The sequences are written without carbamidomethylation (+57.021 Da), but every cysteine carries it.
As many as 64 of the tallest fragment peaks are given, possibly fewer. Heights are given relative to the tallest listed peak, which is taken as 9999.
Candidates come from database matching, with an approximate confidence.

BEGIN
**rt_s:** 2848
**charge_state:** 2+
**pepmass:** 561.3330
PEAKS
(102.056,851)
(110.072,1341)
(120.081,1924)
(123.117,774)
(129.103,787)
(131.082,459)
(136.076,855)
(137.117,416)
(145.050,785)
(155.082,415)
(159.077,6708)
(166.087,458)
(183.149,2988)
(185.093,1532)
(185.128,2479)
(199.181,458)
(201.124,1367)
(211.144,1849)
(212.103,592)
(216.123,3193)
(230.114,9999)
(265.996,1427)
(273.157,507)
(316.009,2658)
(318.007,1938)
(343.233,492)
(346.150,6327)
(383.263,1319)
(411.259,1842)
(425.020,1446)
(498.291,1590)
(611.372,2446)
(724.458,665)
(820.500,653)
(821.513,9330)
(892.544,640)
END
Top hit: TGAAPIIDVVR[+10.0083]
Confidence: almost certain
Mods: a heavy SILAC label on R11
Elemental formula: C43[13C]6H86N10[15N]4O15
Theoretical neutral mass: 1120.6480 Da
Backbone bonds with an ion: 8 of 10
Observed mass: 1120.651 Da
Residues whose order the peaks leave open: T1-G2
Peak assignments:
185.128	y1
383.263	y3
498.291	y4
611.372	y5
724.458	y6
821.513	y7
411.259	y7^2+
892.544	y8
159.077	b2
230.114	b3
212.103	b3-H2O
131.082	a2
183.149	PI-CO internal
211.144	PI internal

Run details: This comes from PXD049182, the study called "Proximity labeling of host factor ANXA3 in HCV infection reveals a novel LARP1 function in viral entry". Protease used: trypsin. Tandem mass spectra were obtained on Q Exactive by means of HCD fragmentation.